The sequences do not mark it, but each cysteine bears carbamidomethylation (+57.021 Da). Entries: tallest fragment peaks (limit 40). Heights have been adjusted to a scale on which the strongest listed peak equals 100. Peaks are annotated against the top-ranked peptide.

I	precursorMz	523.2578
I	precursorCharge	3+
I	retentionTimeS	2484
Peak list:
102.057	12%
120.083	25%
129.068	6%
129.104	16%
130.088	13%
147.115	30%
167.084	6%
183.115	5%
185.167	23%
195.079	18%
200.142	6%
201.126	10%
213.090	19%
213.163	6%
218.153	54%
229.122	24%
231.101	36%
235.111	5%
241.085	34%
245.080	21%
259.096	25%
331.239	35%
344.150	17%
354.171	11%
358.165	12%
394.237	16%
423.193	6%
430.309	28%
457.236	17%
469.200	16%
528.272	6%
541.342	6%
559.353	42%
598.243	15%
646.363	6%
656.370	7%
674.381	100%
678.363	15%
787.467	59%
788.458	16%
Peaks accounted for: no assignments
Best hit: no peptide assigned

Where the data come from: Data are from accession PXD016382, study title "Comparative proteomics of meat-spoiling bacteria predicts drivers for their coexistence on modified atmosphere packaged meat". Experimental condition: material: bacterial cells; medium: meat simulation medium; time: exponential growth phase. Proteins were subjected to digestion with trypsin. The fragmentation method was HCD, and the measurements were made on Q Exactive HF-X.